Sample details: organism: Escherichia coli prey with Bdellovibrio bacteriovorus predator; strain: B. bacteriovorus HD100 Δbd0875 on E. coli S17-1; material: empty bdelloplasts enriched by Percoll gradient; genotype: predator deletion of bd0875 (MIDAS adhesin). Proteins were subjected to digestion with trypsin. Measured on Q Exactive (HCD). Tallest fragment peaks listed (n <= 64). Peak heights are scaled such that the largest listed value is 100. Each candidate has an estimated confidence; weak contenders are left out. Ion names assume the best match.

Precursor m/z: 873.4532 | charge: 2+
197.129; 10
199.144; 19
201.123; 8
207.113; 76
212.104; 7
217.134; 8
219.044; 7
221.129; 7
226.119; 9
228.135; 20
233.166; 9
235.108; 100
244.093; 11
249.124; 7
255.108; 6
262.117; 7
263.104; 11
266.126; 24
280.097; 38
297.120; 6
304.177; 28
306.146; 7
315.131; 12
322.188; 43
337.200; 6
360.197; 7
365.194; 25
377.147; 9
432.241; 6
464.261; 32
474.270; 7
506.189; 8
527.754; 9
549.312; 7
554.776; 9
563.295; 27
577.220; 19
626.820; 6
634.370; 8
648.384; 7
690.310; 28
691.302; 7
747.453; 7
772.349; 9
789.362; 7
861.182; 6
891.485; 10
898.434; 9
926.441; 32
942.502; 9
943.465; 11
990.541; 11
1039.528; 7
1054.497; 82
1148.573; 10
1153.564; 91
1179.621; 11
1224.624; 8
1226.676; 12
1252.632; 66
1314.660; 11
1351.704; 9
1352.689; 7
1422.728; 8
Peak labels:
199.14 internal VV
228.14 internal QV
235.11 a2
244.09 internal NE
262.12 internal FN
263.10 b2
266.13 internal HQ
297.12 internal NEA-H2O
306.15 y3-H2O
315.13 internal NEA
365.19 internal VHQ
377.15 b3
464.26 internal VHQV
506.19 b4
527.75 b9^2
577.22 b5
626.82 b11^2
690.31 b6
772.35 b7-NH3
926.44 b8
1054.50 b9
1153.56 b10
1252.63 b11
1351.70 b12
1422.73 b13
Match: DFNEALVHQVVVAYAA
Chance of being right: 0.90
Modified residues: none
Chemical formula: C80H120N20O24
Theoretical neutral mass: 1744.8784 Da
Bonds covered: 11 of 15
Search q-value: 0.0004
Neutral mass: 1744.892 Da
Peptide ends: one end was not made by the enzyme
Order not fixed by the main ion series: D1-F2, V7-H8, Y14-A16